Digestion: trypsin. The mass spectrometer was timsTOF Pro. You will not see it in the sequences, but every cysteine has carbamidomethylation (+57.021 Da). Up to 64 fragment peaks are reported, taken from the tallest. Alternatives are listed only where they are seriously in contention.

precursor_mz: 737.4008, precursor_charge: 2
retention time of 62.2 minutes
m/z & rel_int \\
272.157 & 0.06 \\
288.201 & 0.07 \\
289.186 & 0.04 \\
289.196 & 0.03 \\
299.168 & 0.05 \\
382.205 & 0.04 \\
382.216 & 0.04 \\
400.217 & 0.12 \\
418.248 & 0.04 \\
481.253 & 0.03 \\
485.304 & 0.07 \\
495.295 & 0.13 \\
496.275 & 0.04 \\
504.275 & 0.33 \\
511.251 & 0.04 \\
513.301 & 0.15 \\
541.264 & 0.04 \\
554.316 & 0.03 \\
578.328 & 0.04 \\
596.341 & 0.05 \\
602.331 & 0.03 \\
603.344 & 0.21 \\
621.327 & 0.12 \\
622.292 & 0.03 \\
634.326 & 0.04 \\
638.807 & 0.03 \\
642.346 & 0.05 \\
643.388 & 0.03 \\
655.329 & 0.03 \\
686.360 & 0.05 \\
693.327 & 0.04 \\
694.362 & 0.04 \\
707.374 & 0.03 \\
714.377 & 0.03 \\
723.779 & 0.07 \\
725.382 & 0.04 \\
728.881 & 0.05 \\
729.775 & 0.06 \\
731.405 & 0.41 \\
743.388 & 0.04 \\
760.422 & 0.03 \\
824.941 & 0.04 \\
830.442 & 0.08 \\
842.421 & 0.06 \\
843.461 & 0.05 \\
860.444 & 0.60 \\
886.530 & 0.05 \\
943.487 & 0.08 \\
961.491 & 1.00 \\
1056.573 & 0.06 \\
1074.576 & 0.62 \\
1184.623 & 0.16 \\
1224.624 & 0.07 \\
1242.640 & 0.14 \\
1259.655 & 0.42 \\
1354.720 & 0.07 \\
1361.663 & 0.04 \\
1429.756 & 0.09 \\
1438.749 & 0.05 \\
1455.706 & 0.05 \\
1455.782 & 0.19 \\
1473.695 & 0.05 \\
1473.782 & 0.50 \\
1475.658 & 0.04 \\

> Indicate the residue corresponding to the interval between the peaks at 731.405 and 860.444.
A residue mass of 129.043, that of glutamate (E), matches the observed gap of 129.039.

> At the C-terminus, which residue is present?
It is arginine (R).

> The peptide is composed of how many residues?
Its length is 13 residues.

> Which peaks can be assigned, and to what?
288.201 y2 +LR, 504.275 y4 +SE, 603.344 y5 +V, 731.405 y6 +Q, 860.444 y7 +E, 961.491 y8 +T, 481.253 y8^2+, 1074.576 y9 +L, 1259.655 y11 +GQ, 272.157 b3 +TLG, 400.217 b4 +Q, 513.301 b5 +L, 743.388 b7 +TE, 714.377 y6-NH3, 943.487 y8-H2O, 1056.573 y9-H2O, 1184.623 y10-H2O, 1242.640 y11-NH3, 621.327 y11-H2O^2+, 1354.720 y12-H2O, 382.205 b4-H2O, 495.295 b5-H2O, 496.275 b5-NH3, 596.341 b6-H2O, 725.382 b7-H2O, 485.304 a5, 728.881 prec-NH3^2+, 1473.782 prec, 299.168 internal LGQ

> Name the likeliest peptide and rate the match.
TLGQLTEQVSELR
How sure: high

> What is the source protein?
Vinculin (LOC113111381, A0A6P6QE55, Carassius auratus), residues 361 to 373; it is shared, with other genes numbering 13.

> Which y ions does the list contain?
y2, y4, y5, y6, y7, y8, y9 and y11.

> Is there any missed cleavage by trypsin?
Missed sites: 0.

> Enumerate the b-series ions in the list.
b3, b4, b5 and b7.